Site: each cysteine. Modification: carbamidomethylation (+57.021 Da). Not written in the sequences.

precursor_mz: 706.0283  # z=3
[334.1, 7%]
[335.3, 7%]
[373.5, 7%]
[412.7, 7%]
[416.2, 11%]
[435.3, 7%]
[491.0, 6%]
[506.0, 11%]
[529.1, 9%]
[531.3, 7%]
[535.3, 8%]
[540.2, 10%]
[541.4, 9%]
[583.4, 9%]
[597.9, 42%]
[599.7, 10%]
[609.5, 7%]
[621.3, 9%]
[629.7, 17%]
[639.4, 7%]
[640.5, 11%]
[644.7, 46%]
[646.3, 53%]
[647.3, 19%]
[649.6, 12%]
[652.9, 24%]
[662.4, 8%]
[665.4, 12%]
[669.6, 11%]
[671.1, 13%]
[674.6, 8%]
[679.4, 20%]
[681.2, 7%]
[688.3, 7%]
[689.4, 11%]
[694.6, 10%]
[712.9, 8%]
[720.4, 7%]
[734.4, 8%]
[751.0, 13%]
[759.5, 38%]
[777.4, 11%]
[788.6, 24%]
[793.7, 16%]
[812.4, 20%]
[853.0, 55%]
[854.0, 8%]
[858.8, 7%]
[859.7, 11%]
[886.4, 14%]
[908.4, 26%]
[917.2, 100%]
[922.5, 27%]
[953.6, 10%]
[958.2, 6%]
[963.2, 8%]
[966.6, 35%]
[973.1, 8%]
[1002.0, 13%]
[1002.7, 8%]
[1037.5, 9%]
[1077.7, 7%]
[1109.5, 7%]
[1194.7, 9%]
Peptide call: LAVQEDRPVADYLDDAAVR
Est. probability: 99%
PTMs: none | Molecular formula: C91H146N26O32 | Calculated monoisotopic mass: 2115.0596 Da | Cleavages seen: 13 of 18 | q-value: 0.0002 | Source protein: Tubulin-specific chaperone D (TBCD, A0A8C0NW79) | Residues the ladder does not order: D6-R7, P8-A10, A17-R19
Matched peaks: 416.2 y4, 531.3 y5, 646.3 y6, 759.5 y7, 922.5 y8, 1037.5 y9, 652.9 y12²⁺, 788.6 y14²⁺, 853.0 y15²⁺, 917.2 y16²⁺, 966.6 y17²⁺, 644.7 y17³⁺, 1002.0 y18²⁺, 812.4 b7, 540.2 b10²⁺, 1194.7 b11, 597.9 b11²⁺, 679.4 b12²⁺, 793.7 b14²⁺, 886.4 b16²⁺, 647.3 y6+i

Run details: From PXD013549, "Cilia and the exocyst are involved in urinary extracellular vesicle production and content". Species: Canis lupus familiaris. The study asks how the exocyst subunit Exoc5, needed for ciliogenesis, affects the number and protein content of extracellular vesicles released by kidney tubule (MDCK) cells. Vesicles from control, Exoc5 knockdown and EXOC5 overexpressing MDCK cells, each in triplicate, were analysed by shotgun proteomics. Experimental condition: strain: MDCK; material: extracellular vesicles from conditioned medium; medium: MEM with 5% exosome-depleted FBS; extract: ultracentrifugation pellet, tryptic digest. Digestion was done with trypsin. Source instrument: LTQ Orbitrap Elite. Fragments were measured at unit resolution, so match them within 0.5 m/z.